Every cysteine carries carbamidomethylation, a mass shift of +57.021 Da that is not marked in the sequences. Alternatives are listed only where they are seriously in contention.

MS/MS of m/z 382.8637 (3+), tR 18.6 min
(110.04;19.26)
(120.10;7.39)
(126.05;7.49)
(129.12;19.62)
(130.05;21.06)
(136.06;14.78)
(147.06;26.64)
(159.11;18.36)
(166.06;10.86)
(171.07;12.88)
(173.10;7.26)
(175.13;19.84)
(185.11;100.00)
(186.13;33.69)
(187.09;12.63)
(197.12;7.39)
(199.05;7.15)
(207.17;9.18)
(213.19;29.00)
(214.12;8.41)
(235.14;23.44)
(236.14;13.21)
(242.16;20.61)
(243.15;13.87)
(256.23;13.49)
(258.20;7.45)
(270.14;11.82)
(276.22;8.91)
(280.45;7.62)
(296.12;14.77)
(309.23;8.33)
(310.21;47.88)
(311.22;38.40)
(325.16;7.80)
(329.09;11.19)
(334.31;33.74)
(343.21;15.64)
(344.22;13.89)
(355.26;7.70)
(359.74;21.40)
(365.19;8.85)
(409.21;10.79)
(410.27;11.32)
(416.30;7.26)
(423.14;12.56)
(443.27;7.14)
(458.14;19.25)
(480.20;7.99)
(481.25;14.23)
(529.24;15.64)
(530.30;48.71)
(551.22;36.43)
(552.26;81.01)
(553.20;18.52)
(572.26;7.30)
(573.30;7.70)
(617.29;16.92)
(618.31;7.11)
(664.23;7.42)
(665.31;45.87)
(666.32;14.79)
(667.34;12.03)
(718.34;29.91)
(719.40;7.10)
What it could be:
* ESVITGHFEK - near certain, 99%
Modified residues: none
Elemental formula: C51H79N13O17
Monoisotopic mass: 1145.5717 Da
Share of listed intensity explained: 21%
Backbone bonds with an ion: 6 of 9
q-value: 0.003
From protein: Serine/threonine-protein kinase LMTK2 (LMTK2, Q8IWU2)
Residues: 678-687
Fragment annotation: 110.04 = imm H; 120.10 = imm F; 129.12 = y1-H2O; 147.06 = y1; 199.05 = b2-H2O; 258.20 = y2-H2O; 276.22 = y2; 309.23 = y5²⁺; 359.74 = y6²⁺; 416.30 = y7²⁺; 423.14 = y3; 530.30 = b5; 617.29 = y5; 618.31 = y5 isotope; 718.34 = y6; 719.40 = y6 isotope

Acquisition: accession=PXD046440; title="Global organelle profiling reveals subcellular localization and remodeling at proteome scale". Organisms in this study: Homo sapiens and Human coronavirus OC43. Conditions of this sample: strain: HEK293; material: cells. Protease used: trypsin. Fragment spectra were generated by HCD and measured on Orbitrap Fusion Lumos. Expect fragment mass errors of up to 0.5 m/z.